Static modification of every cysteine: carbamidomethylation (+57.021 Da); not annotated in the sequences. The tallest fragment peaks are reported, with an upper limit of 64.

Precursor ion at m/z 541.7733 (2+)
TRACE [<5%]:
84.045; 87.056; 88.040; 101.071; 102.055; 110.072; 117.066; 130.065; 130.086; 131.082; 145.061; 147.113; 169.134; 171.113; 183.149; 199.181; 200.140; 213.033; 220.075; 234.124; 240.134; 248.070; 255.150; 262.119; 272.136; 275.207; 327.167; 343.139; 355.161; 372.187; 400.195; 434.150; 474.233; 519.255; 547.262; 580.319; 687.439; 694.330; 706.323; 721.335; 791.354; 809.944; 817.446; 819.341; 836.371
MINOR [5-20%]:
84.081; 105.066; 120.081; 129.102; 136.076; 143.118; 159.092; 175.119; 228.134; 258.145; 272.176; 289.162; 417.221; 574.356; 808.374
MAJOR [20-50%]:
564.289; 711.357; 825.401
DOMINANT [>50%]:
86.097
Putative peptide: SGINFFQNR [0.99]
Error: +1.4 ppm; Source protein: IP16861p (l(2)01289, A2RVF1); Species: Drosophila melanogaster; Precursor neutral mass: 1081.532 Da; Residues whose order the peaks leave open: S1-G2
Peak identities:
- immonium L/I, 86.097
- y_6, 825.401
- y_4, 564.289
- y_5, 711.357
- immonium F, 120.081
- y_3, 417.221
- y_6-17, 808.374
- y_1, 175.119
- b_3, 258.145
- internal GI-28, 143.118
- internal IN, 228.134
- y_2, 289.162
- internal NF-28, 234.124
- b_2, 145.061
- b_3-18, 240.134
- internal NF, 262.119
- b_4-17, 355.161
- internal GI, 171.113
- b_4, 372.187
- immonium Q-17, 84.045
- y_3-17, 400.195
- y_4-17, 547.262
- y_5-17, 694.330
- y_2-17, 272.136
- immonium Q, 101.071
- immonium N, 87.056
- a_2, 117.066
- b_5, 519.255
- internal IN-28, 200.140

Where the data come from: The sample derives from Drosophila melanogaster. Experimental condition: material: third instar larvae; genotype: mef2-Gal4 > UAS-Nep4A::roGFP (muscle overexpression of GFP-tagged Nep4); treatment: bait: Nep4A::roGFP; extract: anti-GFP pull-down, on-bead tryptic digest. Digest: trypsin. Spectra were acquired on Q Exactive.